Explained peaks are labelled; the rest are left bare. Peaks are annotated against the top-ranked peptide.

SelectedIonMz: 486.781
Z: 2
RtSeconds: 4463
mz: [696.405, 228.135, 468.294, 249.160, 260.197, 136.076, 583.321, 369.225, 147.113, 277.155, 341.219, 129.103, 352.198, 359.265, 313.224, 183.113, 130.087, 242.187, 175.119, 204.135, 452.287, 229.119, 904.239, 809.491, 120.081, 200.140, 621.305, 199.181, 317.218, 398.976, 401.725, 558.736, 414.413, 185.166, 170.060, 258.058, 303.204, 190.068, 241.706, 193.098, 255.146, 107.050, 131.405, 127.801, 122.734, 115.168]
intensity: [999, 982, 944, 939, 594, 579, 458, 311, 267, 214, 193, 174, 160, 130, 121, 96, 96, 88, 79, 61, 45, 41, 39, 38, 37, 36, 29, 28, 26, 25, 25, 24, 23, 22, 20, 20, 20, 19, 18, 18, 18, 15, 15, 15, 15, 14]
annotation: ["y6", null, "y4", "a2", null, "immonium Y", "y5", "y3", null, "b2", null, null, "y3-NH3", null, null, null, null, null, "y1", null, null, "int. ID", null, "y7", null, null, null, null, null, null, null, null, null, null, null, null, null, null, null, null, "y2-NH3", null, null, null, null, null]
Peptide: YIIDVPPR
Confidence in the match: very high
Modified residues: none; Formula: C46H73N11O12; Calculated monoisotopic mass: 971.5440 Da; Cleavages seen: 6 of 7; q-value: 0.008; Measured neutral mass: 971.547 Da; Residues whose order the peaks leave open: none

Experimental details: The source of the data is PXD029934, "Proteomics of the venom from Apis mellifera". Derived from Apis mellifera. Proteo-transcriptomic and comparative genomic study of the origin of bee venom genes across hymenopteran genomes. This dataset holds a single shotgun proteomics run of crude honeybee venom used to validate transcriptome-predicted venom proteins. Crude venom squeezed from glands and reservoirs into water; reduced, alkylated, trypsin-digested, desalted on C18; nano-LC on Acclaim PepMap C18 (123 min gradient) with Q Exactive HF-X, label-free data-dependent acquisition. Sample conditions: material: crude venom. Proteolysis was carried out with trypsin. Spectra from Q Exactive HF-X.